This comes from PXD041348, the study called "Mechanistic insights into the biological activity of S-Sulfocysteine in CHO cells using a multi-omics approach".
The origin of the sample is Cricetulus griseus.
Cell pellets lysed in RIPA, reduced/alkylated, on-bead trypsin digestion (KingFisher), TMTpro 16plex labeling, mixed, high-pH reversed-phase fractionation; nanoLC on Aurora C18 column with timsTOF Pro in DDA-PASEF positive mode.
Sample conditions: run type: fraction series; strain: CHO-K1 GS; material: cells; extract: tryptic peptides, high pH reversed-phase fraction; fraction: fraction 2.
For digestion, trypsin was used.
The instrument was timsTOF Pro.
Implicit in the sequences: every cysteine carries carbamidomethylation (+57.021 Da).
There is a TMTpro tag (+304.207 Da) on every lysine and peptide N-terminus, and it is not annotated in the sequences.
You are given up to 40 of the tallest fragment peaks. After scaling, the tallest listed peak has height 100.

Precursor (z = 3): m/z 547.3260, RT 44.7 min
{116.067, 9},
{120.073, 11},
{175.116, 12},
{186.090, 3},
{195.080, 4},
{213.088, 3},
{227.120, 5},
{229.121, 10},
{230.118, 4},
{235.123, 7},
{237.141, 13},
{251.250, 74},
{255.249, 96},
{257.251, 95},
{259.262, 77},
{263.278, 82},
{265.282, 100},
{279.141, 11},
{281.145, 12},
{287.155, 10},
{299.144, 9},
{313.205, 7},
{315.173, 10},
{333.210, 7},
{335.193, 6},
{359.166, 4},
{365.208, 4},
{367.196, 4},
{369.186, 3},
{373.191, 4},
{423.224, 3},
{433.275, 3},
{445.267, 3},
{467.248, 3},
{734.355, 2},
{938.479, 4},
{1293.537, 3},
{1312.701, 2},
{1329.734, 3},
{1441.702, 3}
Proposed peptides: {"QTQEEIKR": "strong"}
Mods: only the fixed ones; Elemental formula: C58[13C]14H124N16[15N]4O22; Backbone bonds with an ion: 2 of 7; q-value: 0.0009; Precursor neutral mass: 1638.956 Da
Peak labels: 175.116 (y1), 433.275 (b1)